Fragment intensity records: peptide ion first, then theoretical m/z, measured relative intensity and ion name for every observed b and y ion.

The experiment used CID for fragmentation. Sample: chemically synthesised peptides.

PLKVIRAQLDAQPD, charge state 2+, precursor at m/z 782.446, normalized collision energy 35
• 231.098 | 40 [y2]
• 438.307 | 20 [b4]
• 551.392 | 10 [b5]
• 567.853 | 40 [b10++]
• 603.372 | 30 [b11++]
• 658.304 | 70 [y6]
• 667.401 | 1000 [b12++]
• 677.378 | 30 [y12++]
• 707.493 | 50 [b6]
• 715.928 | 80 [b13++]
• 733.920 | 20 [y13++]
• 857.400 | 10 [y8]
• 906.588 | 50 [b8]
• 1013.501 | 20 [y9]
• 1019.672 | 70 [b9]
• 1126.585 | 30 [y10]
• 1134.699 | 80 [b10]
• 1205.736 | 60 [b11]
• 1225.654 | 30 [y11]
• 1333.795 | 250 [b12]

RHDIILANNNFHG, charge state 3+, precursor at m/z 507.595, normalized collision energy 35
• 205.101 | 10 [b3++]
• 213.098 | 30 [y2]
• 261.643 | 90 [b4++]
• 294.167 | 30 [b2]
• 318.185 | 310 [b5++]
• 351.651 | 140 [y6++]
• 360.167 | 130 [y3]
• 374.727 | 1000 [b6++]
• 387.170 | 190 [y7++]
• 409.194 | 100 [b3]
• 410.245 | 700 [b7++]
• 443.712 | 350 [y8++]
• 467.267 | 320 [b8++]
• 474.210 | 140 [y4]
• 500.254 | 50 [y9++]
• 522.278 | 360 [b4]
• 524.288 | 160 [b9++]
• 556.796 | 20 [y10++]
• 581.310 | 90 [b10++]
• 588.253 | 240 [y5]
• 614.309 | 10 [y11++]
• 635.362 | 770 [b5]
• 654.844 | 60 [b11++]
• 682.839 | 10 [y12++]
• 702.295 | 600 [y6]
• 748.446 | 210 [b6]
• 773.333 | 440 [y7]
• 819.484 | 60 [b7]
• 886.417 | 200 [y8]
• 999.501 | 10 [y9]

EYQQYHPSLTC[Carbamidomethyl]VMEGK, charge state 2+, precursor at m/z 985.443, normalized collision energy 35
• 421.172 | 20 [b3]
• 464.217 | 30 [y4]
• 549.230 | 20 [b4]
• 563.286 | 20 [y5]
• 711.331 | 10 [y12++]
• 712.294 | 70 [b5]
• 723.316 | 50 [y6]
• 775.361 | 20 [y13++]
• 824.364 | 70 [y7]
• 839.390 | 30 [y14++]
• 849.353 | 340 [b6]
• 883.879 | 10 [b14++]
• 912.390 | 20 [b15++]
• 920.921 | 100 [y15++]
• 937.448 | 20 [y8]
• 946.405 | 10 [b7]
• 1024.480 | 50 [y9]
• 1121.533 | 1000 [y10]
• 1146.521 | 30 [b9]
• 1247.569 | 20 [b10]
• 1258.592 | 310 [y11]
• 1407.600 | 20 [b11]
• 1421.655 | 110 [y12]
• 1506.668 | 70 [b12]
• 1549.714 | 20 [y13]
• 1637.709 | 70 [b13]
• 1766.751 | 110 [b14]

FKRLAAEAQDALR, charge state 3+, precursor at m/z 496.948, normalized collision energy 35
• 175.119 | 100 [y1]
• 273.182 | 10 [b4++]
• 276.171 | 20 [b2]
• 288.203 | 100 [y2]
• 301.666 | 70 [y5++]
• 308.700 | 70 [b5++]
• 337.185 | 90 [y6++]
• 344.219 | 240 [b6++]
• 359.240 | 450 [y3]
• 401.706 | 40 [y7++]
• 408.740 | 490 [b7++]
• 432.272 | 80 [b3]
• 437.225 | 50 [y8++]
• 444.259 | 500 [b8++]
• 472.743 | 40 [y9++]
• 474.267 | 1000 [y4]
• 508.288 | 130 [b9++]
• 529.285 | 120 [y10++]
• 545.356 | 80 [b4]
• 565.801 | 450 [b10++]
• 601.320 | 110 [b11++]
• 602.326 | 760 [y5]
• 607.336 | 300 [y11++]
• 616.393 | 150 [b5]
• 657.862 | 70 [b12++]
• 671.383 | 110 [y12++]
• 673.363 | 480 [y6]
• 687.430 | 230 [b6]
• 802.405 | 70 [y7]
• 816.473 | 230 [b7]
• 873.442 | 40 [y8]
• 887.510 | 130 [b8]

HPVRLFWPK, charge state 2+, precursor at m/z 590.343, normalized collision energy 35
• 235.119 | 80 [b2]
• 244.166 | 150 [y2]
• 245.648 | 10 [b4++]
• 375.724 | 20 [b6++]
• 430.245 | 80 [y3]
• 468.764 | 90 [b7++]
• 473.287 | 10 [y7++]
• 490.288 | 10 [b4]
• 517.290 | 250 [b8++]
• 521.813 | 1000 [y8++]
• 577.313 | 20 [y4]
• 603.373 | 20 [b5]
• 690.397 | 20 [y5]
• 750.441 | 110 [b6]
• 846.498 | 40 [y6]
• 936.520 | 430 [b7]
• 945.567 | 110 [y7]
• 1033.573 | 10 [b8]
• 1042.620 | 270 [y8]

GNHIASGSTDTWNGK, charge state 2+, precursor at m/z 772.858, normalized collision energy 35
• 309.131 | 150 [b3]
• 318.177 | 40 [y3]
• 422.215 | 240 [b4]
• 493.252 | 160 [b5]
• 504.257 | 50 [y4]
• 562.254 | 50 [y11++]
• 580.284 | 130 [b6]
• 605.304 | 190 [y5]
• 618.796 | 20 [y12++]
• 637.305 | 50 [b7]
• 687.326 | 420 [y13++]
• 699.805 | 10 [b14++]
• 720.331 | 60 [y6]
• 724.337 | 60 [b8]
• 821.379 | 70 [y7]
• 825.385 | 20 [b9]
• 908.411 | 100 [y8]
• 940.412 | 120 [b10]
• 965.432 | 300 [y9]
• 1041.460 | 50 [b11]
• 1052.464 | 440 [y10]
• 1123.501 | 1000 [y11]
• 1227.539 | 70 [b12]
• 1236.585 | 210 [y12]
• 1341.582 | 50 [b13]
• 1398.603 | 10 [b14]

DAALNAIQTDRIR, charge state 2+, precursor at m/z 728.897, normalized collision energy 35
• 258.108 | 40 [b3]
• 288.203 | 40 [y2]
• 371.193 | 10 [b4]
• 444.304 | 190 [y3]
• 486.783 | 20 [y8++]
• 543.804 | 20 [y9++]
• 556.273 | 50 [b6]
• 600.346 | 40 [y10++]
• 635.865 | 30 [y11++]
• 669.357 | 20 [b7]
• 671.383 | 1000 [y12++]
• 788.437 | 10 [y6]
• 898.463 | 10 [b9]
• 1013.490 | 10 [b10]
• 1169.591 | 30 [b11]
• 1282.675 | 40 [b12]